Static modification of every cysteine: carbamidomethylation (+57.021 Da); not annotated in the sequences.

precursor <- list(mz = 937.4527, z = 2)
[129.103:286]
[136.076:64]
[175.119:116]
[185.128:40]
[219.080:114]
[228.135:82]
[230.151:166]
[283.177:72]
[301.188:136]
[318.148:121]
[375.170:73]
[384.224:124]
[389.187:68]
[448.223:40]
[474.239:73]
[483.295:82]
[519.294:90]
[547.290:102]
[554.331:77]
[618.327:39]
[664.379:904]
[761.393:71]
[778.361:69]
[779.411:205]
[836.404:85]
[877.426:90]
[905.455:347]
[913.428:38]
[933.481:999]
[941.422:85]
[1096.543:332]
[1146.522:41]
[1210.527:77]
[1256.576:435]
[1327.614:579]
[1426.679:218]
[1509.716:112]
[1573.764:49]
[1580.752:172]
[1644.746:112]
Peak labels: 175.12 y1 | 664.38 y6 | 779.41 y7 | 933.48 y9 | 1096.54 y10 | 1256.58 y11 | 1327.61 y12 | 1426.68 y13 | 1644.75 y15 | 230.15 b2 | 301.19 b3 | 448.22 b4 | 547.29 b5 | 618.33 b6 | 778.36 b7 | 941.42 b8 | 1210.53 b11 | 1509.72 y14-CH4SO | 1580.75 y15-CH4SO | 283.18 b3-H2O | 384.22 b4-CH4SO | 483.30 b5-CH4SO | 554.33 b6-CH4SO | 877.43 b8-CH4SO | 1146.52 b11-CH4SO | 519.29 a5 | 913.43 a8 | 905.46 precursor-CH4SO++ | 219.08 int AM(+15.99) | 228.14 int GLG | 318.15 int AM(+15.99)V | 389.19 int AM(+15.99)VA | 136.08 immonium Y
Candidates: {"TKAM(+15.99)VACYPGN(+0.98)GLGYVR": "very strong, 99%"}
Modifications: oxidation on M4 and deamidation on N11
Monoisotopic mass: 1872.8862 Da
Error: +2.5 ppm
Explained intensity: 90%
Bond coverage: 10 of 16
Source protein: Prolyl hydroxylase EGLN2 (EGLN2, Q96KS0)
Position in protein: 280-296
Protein's organism: Homo sapiens

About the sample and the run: The specimen is from Homo sapiens. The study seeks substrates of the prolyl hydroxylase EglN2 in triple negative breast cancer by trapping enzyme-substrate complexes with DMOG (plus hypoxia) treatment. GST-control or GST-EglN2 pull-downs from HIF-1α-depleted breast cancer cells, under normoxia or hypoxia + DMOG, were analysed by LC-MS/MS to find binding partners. Enzyme used for proteolysis: trypsin. Which instrument and fragmentation? Q Exactive and HCD.